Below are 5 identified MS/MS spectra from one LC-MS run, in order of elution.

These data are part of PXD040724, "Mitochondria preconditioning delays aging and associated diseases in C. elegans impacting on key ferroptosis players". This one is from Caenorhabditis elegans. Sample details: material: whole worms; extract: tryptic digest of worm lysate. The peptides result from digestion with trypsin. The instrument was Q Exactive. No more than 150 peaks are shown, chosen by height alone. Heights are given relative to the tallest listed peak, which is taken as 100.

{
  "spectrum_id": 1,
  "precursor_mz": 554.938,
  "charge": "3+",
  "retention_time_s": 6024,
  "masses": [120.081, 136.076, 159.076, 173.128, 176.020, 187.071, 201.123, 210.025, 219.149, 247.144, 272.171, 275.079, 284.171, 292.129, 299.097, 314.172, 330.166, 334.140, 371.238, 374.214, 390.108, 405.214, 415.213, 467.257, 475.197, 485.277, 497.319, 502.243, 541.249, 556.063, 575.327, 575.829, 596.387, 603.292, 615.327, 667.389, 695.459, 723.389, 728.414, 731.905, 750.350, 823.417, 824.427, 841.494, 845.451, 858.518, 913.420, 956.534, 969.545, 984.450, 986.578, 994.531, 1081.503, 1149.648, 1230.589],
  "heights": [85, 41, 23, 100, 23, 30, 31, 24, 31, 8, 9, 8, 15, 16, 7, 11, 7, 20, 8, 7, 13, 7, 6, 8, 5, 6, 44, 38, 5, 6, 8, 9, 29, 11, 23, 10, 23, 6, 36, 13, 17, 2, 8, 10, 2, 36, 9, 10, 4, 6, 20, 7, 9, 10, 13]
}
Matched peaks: y2 at 284.17 | y3 at 415.21 | y4 at 502.24 | y5 at 615.33 | y6 at 728.41 | y7 at 841.49 | y8 at 956.53 | y11 at 1230.59 | b2 at 187.07 | b3 at 334.14 | a2 at 159.08 | internal GGC(+57.02) at 275.08 | internal GGC(+57.02)D at 390.11 | F immonium at 120.08
Call: GEFVGGC(+57.02)DILISMHK - near certain
Explained intensity: 34% | Bond coverage: 10 of 14 | Source protein: Glutaredoxin-related protein 5, mitochondrial (glrx-5, Q9XTU9)
Another precursor seems to contribute: TVEALYQYVVPKPR/3 at m/z 554.98, with b2 at 201.12 | y2 at 272.17 | b3 at 330.17 | y4 at 497.32 | y5 at 596.39 | y6 at 695.46 | y7 at 858.52 | y8 at 986.58 | y9 at 1149.65

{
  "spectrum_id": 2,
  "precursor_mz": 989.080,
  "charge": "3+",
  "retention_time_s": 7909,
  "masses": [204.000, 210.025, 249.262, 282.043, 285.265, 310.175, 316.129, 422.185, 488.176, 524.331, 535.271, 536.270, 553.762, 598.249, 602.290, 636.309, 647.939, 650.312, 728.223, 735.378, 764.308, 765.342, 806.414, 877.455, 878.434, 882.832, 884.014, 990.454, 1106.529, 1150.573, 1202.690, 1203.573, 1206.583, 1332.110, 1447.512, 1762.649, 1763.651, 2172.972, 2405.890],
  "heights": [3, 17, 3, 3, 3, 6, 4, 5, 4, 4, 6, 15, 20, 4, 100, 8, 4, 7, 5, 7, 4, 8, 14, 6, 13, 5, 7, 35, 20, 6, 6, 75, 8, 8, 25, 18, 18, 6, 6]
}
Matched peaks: y2 at 310.18 | y4 at 536.27 | y5 at 650.31 | y6 at 765.34 | y7 at 878.43 | y9 at 1106.53 | y9++ at 553.76 | y10 at 1203.57 | y10++ at 602.29 | b12 at 1447.51 | b14 at 1762.65 | y3-NH3 at 422.19 | internal EW at 316.13 | internal DGEW at 488.18 | b14 13C at 1763.65
Call: KPEDWDDEMDGEWEPPMIDNPEYK - very likely
Explained intensity: 66% | Bond coverage: 8 of 23 | Source protein: Calreticulin (crt-1, P27798)

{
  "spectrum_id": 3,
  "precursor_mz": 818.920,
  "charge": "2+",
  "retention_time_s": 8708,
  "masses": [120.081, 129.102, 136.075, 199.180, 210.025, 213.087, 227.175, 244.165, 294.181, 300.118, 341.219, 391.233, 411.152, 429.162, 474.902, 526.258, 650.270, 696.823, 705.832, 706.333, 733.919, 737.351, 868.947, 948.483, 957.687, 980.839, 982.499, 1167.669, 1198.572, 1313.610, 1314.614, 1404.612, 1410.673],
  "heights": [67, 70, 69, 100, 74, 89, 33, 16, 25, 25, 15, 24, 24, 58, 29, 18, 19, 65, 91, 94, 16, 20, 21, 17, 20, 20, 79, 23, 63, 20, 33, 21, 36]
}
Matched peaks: y2 at 294.18 | y7 at 982.50 | y9 at 1198.57 | y10 at 1313.61 | y11 at 1410.67 | y11++ at 705.83 | b2 at 227.18 | y1-H2O at 129.10 | y11-H2O++ at 696.82 | a2 at 199.18 | internal PD at 213.09 | internal PDS at 300.12 | internal PDSE at 429.16 | F immonium at 120.08 | Y immonium at 136.08 | y11++ 13C at 706.33
Call: ILPDSEYPEWLFK - very likely
Explained intensity: 71% | Bond coverage: 5 of 12 | Source protein: Large ribosomal subunit protein mL54 (mrpl-54, O17839)

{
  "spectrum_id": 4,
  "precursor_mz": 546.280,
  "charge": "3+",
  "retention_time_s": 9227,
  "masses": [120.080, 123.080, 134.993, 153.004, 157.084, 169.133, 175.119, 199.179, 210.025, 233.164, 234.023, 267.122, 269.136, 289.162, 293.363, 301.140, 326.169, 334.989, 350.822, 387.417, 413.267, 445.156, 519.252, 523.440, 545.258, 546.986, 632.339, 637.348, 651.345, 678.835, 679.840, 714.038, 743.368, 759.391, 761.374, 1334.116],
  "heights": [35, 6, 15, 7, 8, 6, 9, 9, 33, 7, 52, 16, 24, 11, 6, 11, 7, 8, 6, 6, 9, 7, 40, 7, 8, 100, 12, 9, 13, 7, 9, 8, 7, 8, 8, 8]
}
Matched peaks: y1 at 175.12 | y2 at 289.16 | y4 at 519.25 | y5 at 632.34 | y6 at 761.37 | y6-H2O at 743.37 | F immonium at 120.08
Call: SSFIEALGAELTENR - very likely
Explained intensity: 23% | Bond coverage: 5 of 14 | Source protein: Methylmalonic aciduria type A homolog, mitochondrial (mmaa-1, Q22111)

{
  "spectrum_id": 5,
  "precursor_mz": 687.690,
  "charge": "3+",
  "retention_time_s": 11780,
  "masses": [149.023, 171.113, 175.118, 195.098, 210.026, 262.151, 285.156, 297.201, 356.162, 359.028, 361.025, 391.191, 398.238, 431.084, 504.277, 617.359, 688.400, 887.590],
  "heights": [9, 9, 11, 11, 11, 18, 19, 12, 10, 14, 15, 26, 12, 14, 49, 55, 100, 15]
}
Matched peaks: y1 at 175.12 | y2 at 262.15 | y3 at 391.19 | y4 at 504.28 | y5 at 617.36 | b2 at 171.11 | b3 at 285.16 | b4 at 398.24
Call: VANLIEEFNDDIAILESR - very likely
Explained intensity: 49% | Bond coverage: 8 of 17 | Source protein: Aldehyde dehydrogenase domain-containing protein (alh-10, Q18822)